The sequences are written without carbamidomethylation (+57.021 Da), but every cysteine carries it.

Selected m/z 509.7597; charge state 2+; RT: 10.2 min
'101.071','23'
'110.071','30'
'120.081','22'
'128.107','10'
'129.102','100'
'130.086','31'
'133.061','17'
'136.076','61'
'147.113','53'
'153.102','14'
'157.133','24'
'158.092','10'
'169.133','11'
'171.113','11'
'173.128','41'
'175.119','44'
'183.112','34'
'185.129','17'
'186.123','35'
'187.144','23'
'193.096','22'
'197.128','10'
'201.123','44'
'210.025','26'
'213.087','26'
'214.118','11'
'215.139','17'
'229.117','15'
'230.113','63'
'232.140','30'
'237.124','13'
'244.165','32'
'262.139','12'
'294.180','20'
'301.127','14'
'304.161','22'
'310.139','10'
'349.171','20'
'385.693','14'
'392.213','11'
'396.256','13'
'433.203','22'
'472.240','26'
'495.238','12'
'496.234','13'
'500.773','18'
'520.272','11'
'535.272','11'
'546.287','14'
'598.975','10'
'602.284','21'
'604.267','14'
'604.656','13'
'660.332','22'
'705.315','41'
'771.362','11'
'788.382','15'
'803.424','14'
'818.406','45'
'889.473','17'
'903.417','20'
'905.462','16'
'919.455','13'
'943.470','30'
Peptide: VTLTNEGER - 70% or SLLESNAER - 25%
Another sequence also explains some of the peaks.
Measured neutral mass: 1017.505 Da
Marked peaks under the best match:
'101.071','23' <?>
'110.071','30' <?>
'120.081','22' <?>
'128.107','10' <?>
'129.102','100' <?>
'130.086','31' <?>
'133.061','17' <?>
'136.076','61' <?>
'147.113','53' <?>
'153.102','14' <?>
'157.133','24' <?>
'158.092','10' <y(1)-NH3>
'169.133','11' <?>
'171.113','11' <?>
'173.128','41' <a(2)>
'175.119','44' <y(1)>
'183.112','34' <b(2)-H2O>
'185.129','17' <?>
'186.123','35' <?>
'187.144','23' <?>
'193.096','22' <?>
'197.128','10' <?>
'201.123','44' <b(2)>
'210.025','26' <?>
'213.087','26' <?>
'214.118','11' <?>
'215.139','17' <?>
'229.117','15' <?>
'230.113','63' <?>
'232.140','30' <?>
'237.124','13' <?>
'244.165','32' <?>
'262.139','12' <?>
'294.180','20' <?>
'301.127','14' <?>
'304.161','22' <y(2)>
'310.139','10' <?>
'349.171','20' <?>
'385.693','14' <?>
'392.213','11' <?>
'396.256','13' <?>
'433.203','22' <?>
'472.240','26' <?>
'495.238','12' <?>
'496.234','13' <?>
'500.773','18' <?>
'520.272','11' <?>
'535.272','11' <?>
'546.287','14' <?>
'598.975','10' <?>
'602.284','21' <?>
'604.267','14' <y(5)>
'604.656','13' <?>
'660.332','22' <?>
'705.315','41' <y(6)>
'771.362','11' <?>
'788.382','15' <?>
'803.424','14' <?>
'818.406','45' <y(7)>
'889.473','17' <?>
'903.417','20' <?>
'905.462','16' <?>
'919.455','13' <y(8)>
'943.470','30' <?>

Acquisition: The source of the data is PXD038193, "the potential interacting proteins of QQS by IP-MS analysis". Sample organism: Arabidopsis thaliana. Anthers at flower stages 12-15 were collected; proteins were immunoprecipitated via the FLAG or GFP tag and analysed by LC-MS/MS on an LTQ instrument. Digestion: trypsin. Instrument: LTQ; fragmentation: HCD.